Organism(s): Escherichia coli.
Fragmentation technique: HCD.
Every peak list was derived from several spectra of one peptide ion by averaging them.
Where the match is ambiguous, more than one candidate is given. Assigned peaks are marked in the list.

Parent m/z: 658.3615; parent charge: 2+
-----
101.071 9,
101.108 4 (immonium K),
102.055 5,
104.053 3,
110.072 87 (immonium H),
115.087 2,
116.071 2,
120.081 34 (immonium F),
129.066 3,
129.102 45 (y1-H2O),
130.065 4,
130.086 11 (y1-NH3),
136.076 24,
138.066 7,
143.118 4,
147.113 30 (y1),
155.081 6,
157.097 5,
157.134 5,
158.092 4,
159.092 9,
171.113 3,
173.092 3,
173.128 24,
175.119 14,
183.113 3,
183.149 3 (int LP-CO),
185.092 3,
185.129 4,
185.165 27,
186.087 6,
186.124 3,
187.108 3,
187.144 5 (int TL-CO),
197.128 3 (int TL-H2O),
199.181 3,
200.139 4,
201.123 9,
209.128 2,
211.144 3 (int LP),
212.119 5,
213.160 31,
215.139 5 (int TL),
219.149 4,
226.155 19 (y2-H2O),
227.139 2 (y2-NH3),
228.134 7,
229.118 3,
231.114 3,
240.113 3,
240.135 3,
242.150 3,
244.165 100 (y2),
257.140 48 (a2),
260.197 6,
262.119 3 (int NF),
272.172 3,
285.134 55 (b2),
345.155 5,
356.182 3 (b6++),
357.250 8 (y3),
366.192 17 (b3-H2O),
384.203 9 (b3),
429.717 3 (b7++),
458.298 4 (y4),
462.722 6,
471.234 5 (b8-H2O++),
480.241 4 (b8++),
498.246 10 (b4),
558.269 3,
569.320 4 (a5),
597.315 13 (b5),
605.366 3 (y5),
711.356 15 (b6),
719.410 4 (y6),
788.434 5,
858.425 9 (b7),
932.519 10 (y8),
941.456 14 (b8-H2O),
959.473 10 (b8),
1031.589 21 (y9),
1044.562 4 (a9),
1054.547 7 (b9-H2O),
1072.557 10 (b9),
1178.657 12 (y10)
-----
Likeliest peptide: HFVNVNFTLPK (prob. 0.99)
Modified residues: none; Calculated mass: 1314.7085 Da; Explained intensity: 69%; Organism: Escherichia coli; Residues whose order the peaks leave open: none